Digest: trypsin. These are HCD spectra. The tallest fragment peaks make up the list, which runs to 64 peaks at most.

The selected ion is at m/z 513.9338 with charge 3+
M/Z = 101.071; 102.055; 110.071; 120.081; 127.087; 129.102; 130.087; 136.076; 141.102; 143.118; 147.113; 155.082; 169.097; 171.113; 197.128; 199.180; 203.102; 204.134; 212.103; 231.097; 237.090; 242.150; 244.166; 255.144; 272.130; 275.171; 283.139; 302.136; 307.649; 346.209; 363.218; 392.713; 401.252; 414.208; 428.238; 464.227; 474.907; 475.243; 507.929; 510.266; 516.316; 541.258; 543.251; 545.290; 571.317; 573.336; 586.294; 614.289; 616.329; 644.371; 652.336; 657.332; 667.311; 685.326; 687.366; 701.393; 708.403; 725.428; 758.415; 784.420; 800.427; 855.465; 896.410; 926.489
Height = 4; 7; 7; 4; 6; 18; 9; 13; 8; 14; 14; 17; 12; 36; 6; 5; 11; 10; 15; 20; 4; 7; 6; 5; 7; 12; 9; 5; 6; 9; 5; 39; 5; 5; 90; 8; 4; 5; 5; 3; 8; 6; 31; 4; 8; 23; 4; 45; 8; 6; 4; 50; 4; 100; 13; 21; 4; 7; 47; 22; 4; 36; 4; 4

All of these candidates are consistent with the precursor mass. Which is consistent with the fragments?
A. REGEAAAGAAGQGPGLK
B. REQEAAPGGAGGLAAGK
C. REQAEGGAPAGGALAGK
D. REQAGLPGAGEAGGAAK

B, REQEAAPGGAGGLAAGK.

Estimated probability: 99%
Peaks accounted for: 685.326 -> b6 | 428.238 -> y11++ | 657.332 -> a6 | 758.415 -> y10 | 614.289 -> b5 | 855.465 -> y11 | 171.113 -> internal-GL | 543.251 -> b4 | 573.336 -> y7 | 701.393 -> y9 | 129.102 -> y1-H2O | 155.082 -> internal-PG | 212.103 -> internal-PGG | 147.113 -> y1 | 143.118 -> internal-GL-CO | 275.171 -> y3 | 169.097 -> internal-AP | 204.134 -> y2 | 283.139 -> internal-APGG | 346.209 -> y4 | 130.087 -> y1-NH3 | 141.102 -> internal-AP-CO | 516.316 -> y6 | 272.130 -> b4++ | 242.150 -> internal-GLA | 102.055 -> imm(E) | 541.258 -> b12++ | 127.087 -> internal-PG-CO | 307.649 -> b5++ | 644.371 -> y8 | 414.208 -> b3 | 507.929 -> precursor-H2O+++ | 101.071 -> imm(Q) | 586.294 -> a5 | 667.311 -> b6-H2O